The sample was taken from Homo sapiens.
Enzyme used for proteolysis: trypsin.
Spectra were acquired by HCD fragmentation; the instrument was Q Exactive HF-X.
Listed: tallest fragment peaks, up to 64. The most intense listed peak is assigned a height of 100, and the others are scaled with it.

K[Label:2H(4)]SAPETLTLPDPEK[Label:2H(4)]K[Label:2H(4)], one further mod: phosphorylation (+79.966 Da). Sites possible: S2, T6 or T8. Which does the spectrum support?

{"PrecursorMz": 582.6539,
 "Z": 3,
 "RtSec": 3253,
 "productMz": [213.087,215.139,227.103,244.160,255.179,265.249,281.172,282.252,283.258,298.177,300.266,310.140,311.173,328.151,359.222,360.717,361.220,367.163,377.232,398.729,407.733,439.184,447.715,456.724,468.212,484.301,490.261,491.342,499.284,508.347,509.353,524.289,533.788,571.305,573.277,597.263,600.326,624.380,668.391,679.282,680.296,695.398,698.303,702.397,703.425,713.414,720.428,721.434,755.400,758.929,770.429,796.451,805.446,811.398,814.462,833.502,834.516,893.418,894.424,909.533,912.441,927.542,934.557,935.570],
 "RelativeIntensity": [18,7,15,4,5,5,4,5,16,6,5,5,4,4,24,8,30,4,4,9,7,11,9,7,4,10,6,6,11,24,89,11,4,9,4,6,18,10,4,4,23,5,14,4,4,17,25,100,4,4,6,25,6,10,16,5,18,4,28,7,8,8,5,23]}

Localized to S2: K[Label:2H(4)]S[Phospho]APETLTLPDPEK[Label:2H(4)]K[Label:2H(4)]. Judged by b4 at 468.212 and b5 at 597.263, the fit is to S2 and not to T6. It is S2, and not T8, that fits b6 at 698.303, b7 at 811.398 and y8 at 935.570.

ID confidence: high
Interpreted peaks: 721.434 y6, 509.353 y4, 361.220 y6^2, 894.424 b8-H2O, 359.222 int(PEK[Label:2H(4)]), 935.570 y8, 680.296 b6-H2O, 600.326 b6-H3PO4, 834.516 y7, 213.087 int(PD), 713.414 b7-H3PO4, 283.258 y2, 814.462 b8-H3PO4, 227.103 int(PE), 698.303 b6, 499.284 b5-H3PO4, 439.184 int(PDPE), 811.398 b7, 624.380 y5, 447.715 b8-H2O^2, 571.305 int(PDPEK[Label:2H(4)]), 912.441 b8, 927.542 b9-H3PO4, 407.733 b8-H3PO4^2, 215.139 int(TL), 456.724 b8^2, 491.342 y4-H2O, 597.263 b5, 255.179 y4^2, 310.140 int(PDP), 265.249 y2-H2O, 328.151 int(PET), 703.425 y6-H2O, 468.212 b4